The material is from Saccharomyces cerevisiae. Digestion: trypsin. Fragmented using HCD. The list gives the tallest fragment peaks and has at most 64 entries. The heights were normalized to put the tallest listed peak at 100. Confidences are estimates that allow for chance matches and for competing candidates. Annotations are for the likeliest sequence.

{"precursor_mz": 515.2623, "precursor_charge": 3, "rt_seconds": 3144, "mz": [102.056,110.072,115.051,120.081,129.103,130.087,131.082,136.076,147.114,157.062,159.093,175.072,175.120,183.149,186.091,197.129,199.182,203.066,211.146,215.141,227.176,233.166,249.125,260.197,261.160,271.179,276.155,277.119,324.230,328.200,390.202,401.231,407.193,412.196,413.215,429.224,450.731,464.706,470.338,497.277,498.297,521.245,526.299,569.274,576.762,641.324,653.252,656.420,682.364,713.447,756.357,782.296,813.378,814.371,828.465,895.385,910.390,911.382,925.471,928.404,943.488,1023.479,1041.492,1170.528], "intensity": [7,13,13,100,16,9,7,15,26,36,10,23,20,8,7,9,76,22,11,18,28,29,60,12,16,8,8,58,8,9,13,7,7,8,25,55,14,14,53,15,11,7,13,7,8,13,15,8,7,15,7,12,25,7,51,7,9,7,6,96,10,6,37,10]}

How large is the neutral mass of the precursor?
1542.765 Da, the result of (m/z minus 1.00728) times 3.

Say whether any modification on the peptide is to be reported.
Yes, it has deamidation on N6.

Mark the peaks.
{"147.114": "y1 +K", "276.155": "y2 +E", "413.215": "y3 +H", "526.299": "y4 +L", "641.324": "y5 +D", "756.357": "y6 +D", "813.378": "y7 +G", "407.193": "y7^2+", "928.404": "y8 +N[Deamidated]", "464.706": "y8^2+", "1041.492": "y9 +I", "521.245": "y9^2+", "1170.528": "y10 +E", "227.176": "b2 +IL", "129.103": "y1-H2O", "130.087": "y1-NH3", "910.390": "y8-H2O", "911.382": "y8-NH3", "1023.479": "y9-H2O", "576.762": "y10-H2O^2+", "199.182": "a2", "233.166": "int LF-CO", "249.125": "int FE-CO", "261.160": "int LF", "277.119": "int FE", "390.202": "int LFE", "102.056": "immonium E", "110.072": "immonium H", "120.081": "immonium F"}

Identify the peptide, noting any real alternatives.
{"ILFEIN[Deamidated]GDDLHEK": "confident"}

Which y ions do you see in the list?
y1, y2, y3, y4, y5, y6, y7, y8, y9 and y10.

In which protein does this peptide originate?
Large ribosomal subunit protein uL16m (MRPL16, P38064), residues 147 to 159.

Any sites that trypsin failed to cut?
None were missed.